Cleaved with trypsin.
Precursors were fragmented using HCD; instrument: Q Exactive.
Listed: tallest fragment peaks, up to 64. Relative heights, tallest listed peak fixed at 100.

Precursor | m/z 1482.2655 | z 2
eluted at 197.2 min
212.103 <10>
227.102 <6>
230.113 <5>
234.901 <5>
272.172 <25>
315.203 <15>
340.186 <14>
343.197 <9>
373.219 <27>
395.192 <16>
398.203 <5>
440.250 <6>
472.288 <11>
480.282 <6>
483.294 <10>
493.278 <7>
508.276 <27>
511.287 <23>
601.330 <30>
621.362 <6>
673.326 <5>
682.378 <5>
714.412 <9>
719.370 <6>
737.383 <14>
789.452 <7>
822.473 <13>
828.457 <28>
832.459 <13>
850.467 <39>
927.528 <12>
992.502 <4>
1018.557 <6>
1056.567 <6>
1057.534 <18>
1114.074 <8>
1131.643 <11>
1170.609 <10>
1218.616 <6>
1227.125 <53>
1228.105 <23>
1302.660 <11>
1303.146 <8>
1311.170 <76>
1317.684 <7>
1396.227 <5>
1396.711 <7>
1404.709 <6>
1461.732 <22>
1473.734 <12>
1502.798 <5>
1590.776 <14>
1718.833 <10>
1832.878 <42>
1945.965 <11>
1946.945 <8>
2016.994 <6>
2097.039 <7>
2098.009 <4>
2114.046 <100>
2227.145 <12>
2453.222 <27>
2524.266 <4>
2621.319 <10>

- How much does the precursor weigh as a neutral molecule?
  2962.516 Da [(m/z − 1.00728) × 2].

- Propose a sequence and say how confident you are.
  - ATGLPAPELPAINQEGSFNEVNIEVTPR	0.99

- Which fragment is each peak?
  272.172 [y2]; 373.219 [y3]; 472.288 [y4]; 601.330 [y5]; 714.412 [y6]; 828.457 [y7]; 927.528 [y8]; 1056.567 [y9]; 1170.609 [y10]; 1317.684 [y11]; 1404.709 [y12]; 1461.732 [y13]; 1590.776 [y14]; 1718.833 [y15]; 1832.878 [y16]; 1945.965 [y17]; 2016.994 [y18]; 2114.046 [y19]; 1057.534 [y19^2]; 2227.145 [y20]; 1114.074 [y20^2]; 2453.222 [y22]; 1227.125 [y22^2]; 2524.266 [y23]; 2621.319 [y24]; 1311.170 [y24^2]; 1396.227 [y26^2]; 230.113 [b3]; 343.197 [b4]; 440.250 [b5]; 511.287 [b6]; 737.383 [b8]; 850.467 [b9]; 1018.557 [b11]; 1131.643 [b12]; 2097.039 [y19-17]; 1218.616 [y22-17^2]; 1302.660 [y24-17^2]; 212.103 [b3-18]; 493.278 [b6-18]; 719.370 [b8-18]; 832.459 [b9-18]; 315.203 [a4]; 483.294 [a6]; 822.473 [a9]; 1473.734 [precursor-17^2]; 227.102 [int. PE]; 340.186 [int. PEL]; 395.192 [int. PAPE]; 508.276 [int. PAPEL]; 621.362 [int. PELPAI]

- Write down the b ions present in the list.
  b3, b4, b5, b6, b8, b9, b11 and b12.